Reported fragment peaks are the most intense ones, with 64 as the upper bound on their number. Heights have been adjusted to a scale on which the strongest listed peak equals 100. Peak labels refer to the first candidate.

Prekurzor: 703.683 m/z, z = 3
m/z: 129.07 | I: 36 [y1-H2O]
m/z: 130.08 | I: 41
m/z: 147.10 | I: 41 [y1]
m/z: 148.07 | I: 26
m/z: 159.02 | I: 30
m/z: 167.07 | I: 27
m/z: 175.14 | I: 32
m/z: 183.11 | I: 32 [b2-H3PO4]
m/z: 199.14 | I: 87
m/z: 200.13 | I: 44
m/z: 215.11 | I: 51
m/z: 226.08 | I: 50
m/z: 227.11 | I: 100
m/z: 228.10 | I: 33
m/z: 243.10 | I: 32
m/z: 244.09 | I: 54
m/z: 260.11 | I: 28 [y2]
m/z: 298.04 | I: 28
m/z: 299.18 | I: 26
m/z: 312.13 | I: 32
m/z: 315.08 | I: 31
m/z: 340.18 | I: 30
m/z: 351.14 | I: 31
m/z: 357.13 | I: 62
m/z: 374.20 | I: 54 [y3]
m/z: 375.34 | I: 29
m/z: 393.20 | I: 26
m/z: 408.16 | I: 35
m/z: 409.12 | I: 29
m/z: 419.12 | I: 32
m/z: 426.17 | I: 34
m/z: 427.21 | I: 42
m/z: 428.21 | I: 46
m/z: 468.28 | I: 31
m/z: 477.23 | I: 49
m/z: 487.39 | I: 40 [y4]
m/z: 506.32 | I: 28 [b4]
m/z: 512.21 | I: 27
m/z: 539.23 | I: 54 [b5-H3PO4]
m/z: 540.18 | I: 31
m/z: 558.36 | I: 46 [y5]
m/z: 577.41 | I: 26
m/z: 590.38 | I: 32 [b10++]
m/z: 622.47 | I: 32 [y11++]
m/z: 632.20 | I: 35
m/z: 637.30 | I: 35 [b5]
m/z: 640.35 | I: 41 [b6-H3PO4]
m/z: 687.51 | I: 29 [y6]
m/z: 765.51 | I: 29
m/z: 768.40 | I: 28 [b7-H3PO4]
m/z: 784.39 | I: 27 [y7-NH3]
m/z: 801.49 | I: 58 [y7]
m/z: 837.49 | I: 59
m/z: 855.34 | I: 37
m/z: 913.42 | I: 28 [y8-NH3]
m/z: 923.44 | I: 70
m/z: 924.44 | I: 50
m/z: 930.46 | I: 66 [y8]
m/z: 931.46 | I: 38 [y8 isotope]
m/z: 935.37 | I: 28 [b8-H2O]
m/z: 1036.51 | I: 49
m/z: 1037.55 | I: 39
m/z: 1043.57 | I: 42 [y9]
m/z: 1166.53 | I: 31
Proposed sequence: LS[+79.9663]PQMTQSLLENEALNLK [highly likely, 85%]; else LSPQMT[+79.9663]QSLLENEALNLK [less likely, 10%]
Molecular formula: C87H150N23O33PS
Calculated monoisotopic mass: 2108.0225 Da
Protein: Netrin receptor UNC5C (Unc5c, O08747)
Protein positions: 501-518
Species: Mus musculus
Order not fixed by the main ion series: L1-Q4, T6-Q7, S8-L9

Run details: Organism of origin: Mus musculus. Instrument used: Orbitrap Fusion Lumos. Fragment tolerance: 0.5 m/z.